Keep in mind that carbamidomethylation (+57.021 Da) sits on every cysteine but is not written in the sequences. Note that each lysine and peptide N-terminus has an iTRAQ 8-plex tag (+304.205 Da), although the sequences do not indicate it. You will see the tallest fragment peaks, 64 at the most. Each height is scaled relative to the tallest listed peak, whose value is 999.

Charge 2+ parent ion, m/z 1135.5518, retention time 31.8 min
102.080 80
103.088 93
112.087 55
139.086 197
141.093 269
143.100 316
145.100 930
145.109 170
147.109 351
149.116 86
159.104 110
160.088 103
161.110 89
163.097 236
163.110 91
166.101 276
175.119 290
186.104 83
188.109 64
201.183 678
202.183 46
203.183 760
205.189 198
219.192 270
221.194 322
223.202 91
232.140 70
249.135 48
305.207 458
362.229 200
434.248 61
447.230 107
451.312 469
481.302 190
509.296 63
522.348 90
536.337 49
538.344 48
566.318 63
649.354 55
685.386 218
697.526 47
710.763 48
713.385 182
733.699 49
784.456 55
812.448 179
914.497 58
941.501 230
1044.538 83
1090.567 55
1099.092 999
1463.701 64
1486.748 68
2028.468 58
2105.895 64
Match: GFGFVEMSSDEEEAK [0.99]
Theoretical neutral mass: 2269.1034 Da | Error: -6.3 ppm | Matched intensity: 22% | Backbone bonds with an ion: 8 of 14 | Species: Microcystis aeruginosa | Measured neutral mass: 2269.089 Da | Stretches of unproven order: M7-E13
Fragment matches:
mz,ion
305.207,intact tag
362.229,b1+
451.312,y1+
481.302,a2+
509.296,b2+
522.348,y2+
566.318,b3+
685.386,a4+
713.385,b4+
784.456,a5+
812.448,b5+
941.501,b6+

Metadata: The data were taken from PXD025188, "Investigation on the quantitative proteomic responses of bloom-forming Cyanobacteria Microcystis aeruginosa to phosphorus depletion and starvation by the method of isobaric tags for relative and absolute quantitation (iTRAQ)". Biological source: Microcystis aeruginosa. Recorded for this sample: strain: FACHB-905; material: cells; medium: BG-11 with varied phosphorus; time: 7 days; mixed conditions: phosphorus 5.4 mg/L (2 replicates), 0.054 mg/L (3 replicates), 0 mg/L (3 replicates); fraction: SCX fraction 10. Digestion: trypsin. Spectra from Q Exactive HF, fragmentation method HCD.